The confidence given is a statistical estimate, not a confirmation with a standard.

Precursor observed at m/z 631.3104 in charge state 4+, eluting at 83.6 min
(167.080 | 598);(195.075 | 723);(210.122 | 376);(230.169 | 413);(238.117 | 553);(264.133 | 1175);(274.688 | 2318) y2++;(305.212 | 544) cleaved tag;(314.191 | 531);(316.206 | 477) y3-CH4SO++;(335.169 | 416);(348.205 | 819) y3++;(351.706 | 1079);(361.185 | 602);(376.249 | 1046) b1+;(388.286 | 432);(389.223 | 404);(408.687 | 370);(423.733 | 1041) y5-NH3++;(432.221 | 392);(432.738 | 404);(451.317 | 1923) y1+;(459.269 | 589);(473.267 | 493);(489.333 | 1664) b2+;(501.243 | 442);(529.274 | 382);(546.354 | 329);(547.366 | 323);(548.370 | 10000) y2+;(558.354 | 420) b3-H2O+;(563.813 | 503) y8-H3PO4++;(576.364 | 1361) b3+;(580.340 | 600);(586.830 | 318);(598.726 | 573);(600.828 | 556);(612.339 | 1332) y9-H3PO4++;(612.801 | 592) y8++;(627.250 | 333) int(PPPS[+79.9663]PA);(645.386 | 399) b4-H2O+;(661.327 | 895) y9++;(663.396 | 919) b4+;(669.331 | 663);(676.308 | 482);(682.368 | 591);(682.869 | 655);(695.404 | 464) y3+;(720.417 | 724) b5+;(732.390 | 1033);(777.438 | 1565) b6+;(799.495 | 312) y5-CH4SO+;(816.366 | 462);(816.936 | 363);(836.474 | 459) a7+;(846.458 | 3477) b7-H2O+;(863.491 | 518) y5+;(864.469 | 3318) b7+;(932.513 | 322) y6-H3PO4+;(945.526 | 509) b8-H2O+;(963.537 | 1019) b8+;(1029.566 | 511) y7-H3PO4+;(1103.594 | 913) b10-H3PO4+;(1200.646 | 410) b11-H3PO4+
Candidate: [+304.2071]-ALSSGGSVAS[+79.9663]PPPS[+79.9663]PAM[+15.9949]PK[+304.2071] - 95%
Matched intensity: 70% | Cleavages seen: 14 of 18 | Neutral mass: 2521.212 Da

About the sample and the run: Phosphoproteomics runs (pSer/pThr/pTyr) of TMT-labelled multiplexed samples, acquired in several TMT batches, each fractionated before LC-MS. Protein cleavage by trypsin. Which fragmentation method? HCD.